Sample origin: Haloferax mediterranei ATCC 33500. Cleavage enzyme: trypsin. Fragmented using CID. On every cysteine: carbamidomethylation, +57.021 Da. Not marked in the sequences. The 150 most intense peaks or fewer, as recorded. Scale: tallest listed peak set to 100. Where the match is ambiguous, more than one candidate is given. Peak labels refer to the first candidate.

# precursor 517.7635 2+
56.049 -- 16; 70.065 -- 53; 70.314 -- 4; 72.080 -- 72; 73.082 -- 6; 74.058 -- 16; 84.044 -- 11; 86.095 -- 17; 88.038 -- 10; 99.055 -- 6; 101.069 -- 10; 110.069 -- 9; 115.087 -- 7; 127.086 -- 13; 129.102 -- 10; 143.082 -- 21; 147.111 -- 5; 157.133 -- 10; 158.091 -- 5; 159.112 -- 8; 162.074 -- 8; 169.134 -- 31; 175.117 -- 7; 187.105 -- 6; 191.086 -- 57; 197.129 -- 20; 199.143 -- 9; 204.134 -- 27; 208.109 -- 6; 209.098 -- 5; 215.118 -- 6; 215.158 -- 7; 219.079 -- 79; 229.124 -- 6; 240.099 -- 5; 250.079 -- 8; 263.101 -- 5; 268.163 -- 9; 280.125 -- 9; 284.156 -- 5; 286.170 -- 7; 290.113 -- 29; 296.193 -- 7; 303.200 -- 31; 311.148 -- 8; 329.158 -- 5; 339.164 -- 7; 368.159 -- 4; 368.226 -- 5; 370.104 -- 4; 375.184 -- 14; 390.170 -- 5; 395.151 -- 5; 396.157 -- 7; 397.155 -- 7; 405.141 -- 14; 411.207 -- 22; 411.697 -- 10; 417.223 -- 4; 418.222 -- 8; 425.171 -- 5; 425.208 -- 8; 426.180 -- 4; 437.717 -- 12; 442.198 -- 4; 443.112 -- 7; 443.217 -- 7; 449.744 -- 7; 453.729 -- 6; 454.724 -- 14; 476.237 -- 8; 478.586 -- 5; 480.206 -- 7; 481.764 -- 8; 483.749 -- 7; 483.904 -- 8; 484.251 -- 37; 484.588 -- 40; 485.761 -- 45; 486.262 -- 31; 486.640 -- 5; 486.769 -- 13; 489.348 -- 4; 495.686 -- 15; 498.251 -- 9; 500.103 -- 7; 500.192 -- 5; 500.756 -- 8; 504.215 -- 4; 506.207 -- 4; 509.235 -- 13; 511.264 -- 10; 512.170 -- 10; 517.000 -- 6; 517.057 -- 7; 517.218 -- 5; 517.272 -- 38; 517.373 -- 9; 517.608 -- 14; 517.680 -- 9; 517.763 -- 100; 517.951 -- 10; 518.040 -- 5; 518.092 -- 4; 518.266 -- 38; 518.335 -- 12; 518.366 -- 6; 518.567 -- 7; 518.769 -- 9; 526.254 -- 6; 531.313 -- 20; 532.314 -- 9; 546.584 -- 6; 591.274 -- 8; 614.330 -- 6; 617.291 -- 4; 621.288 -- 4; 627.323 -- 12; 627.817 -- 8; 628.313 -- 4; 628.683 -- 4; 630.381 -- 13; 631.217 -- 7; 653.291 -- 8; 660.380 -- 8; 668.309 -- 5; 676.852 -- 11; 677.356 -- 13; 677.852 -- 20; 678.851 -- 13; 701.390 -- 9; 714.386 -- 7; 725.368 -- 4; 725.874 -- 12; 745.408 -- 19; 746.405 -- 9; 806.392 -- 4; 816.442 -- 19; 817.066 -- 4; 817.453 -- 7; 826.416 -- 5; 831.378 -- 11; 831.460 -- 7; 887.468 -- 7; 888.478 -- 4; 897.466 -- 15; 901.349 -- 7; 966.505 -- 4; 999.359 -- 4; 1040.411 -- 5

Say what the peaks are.
147.111: y1 +K
204.134: y2 +G
303.200: y3 +V
418.222: y4 +D
531.313: y5 +L
630.381: y6 +V
745.408: y7 +D
816.442: y8 +A
887.468: y9 +A
219.079: b2 +M(+15.99)A
290.113: b3 +A
405.141: b4 +D
504.215: b5 +V
617.291: b6 +L
831.378: b8 +DV
129.102: y1-18
187.105: y2-17
286.170: y3-17
191.086: a2
485.761: prec-64^2
72.080: immonium V
86.095: immonium L/I
88.038: immonium D
73.082: immonium V iso1
486.262: prec-64^2 iso1
532.314: y5 iso1
746.405: y7 iso1
817.453: y8 iso1
888.478: y9 iso1

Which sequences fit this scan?
M(+15.99)AADVLDVGK [very high]

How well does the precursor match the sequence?
Theoretical m/z = 517.7630, thus error = +1.0 ppm.

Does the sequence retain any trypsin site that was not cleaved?
No missed cleavages.

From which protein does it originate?
Large ribosomal subunit protein eL19 (rpl19A, I3R7P1), residues 10 to 19.